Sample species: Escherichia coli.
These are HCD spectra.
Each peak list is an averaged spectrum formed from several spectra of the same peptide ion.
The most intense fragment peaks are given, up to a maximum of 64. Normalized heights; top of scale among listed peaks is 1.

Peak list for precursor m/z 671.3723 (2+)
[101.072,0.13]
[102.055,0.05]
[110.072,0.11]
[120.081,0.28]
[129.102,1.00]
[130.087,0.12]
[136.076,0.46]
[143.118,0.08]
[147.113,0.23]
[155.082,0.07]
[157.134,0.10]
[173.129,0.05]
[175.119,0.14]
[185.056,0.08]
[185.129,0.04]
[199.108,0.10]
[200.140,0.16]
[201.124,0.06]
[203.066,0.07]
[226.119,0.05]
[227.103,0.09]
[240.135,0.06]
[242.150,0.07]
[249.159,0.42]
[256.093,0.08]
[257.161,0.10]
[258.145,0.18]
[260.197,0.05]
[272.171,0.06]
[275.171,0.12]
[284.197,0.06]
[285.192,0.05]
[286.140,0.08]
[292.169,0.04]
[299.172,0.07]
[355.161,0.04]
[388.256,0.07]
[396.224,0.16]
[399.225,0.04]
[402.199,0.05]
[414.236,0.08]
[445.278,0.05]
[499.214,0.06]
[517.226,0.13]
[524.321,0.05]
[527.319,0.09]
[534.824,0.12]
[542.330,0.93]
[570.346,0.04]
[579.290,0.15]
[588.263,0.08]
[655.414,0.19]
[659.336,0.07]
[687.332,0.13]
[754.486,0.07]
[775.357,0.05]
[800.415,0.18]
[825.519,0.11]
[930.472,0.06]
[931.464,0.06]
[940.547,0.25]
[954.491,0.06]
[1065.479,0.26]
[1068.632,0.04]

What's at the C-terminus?
That is lysine (K).

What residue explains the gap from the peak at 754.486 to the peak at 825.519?
The difference is 71.033, which corresponds to alanine (A), residue mass 71.037.

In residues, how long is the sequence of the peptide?
The peptide is 13 residues long.

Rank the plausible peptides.
DSAKDAVIPGLQK
Confidence: 99%

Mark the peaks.
147.113 is y1, 275.171 is y2, 388.256 is y3, 445.278 is y4, 542.330 is y5, 655.414 is y6, 754.486 is y7, 825.519 is y8, 940.547 is y9, 534.824 is y10++, 570.346 is y11++, 203.066 is b2, 402.199 is b4, 517.226 is b5, 588.263 is b6, 687.332 is b7, 800.415 is b8, 954.491 is b10, 129.102 is y1-H2O, 130.087 is y1-NH3, 257.161 is y2-H2O, 258.145 is y2-NH3, 185.056 is b2-H2O, 256.093 is b3-H2O, 499.214 is b5-H2O, 659.336 is a7, 155.082 is int(PG), 200.140 is int(AK), 242.150 is int(LQ), 284.197 is int(AVI), 286.140 is int(DAV), 299.172 is int(GLQ), 396.224 is int(PGLQ), 399.225 is int(DAVI), 414.236 is int(KDAV), 101.072 is immonium Q

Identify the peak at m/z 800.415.
It is b8 at m/z 800.415: the first 8 residues (DSAKDAVI), charge 1+.

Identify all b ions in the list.
b2, b4, b5, b6, b7, b8 and b10.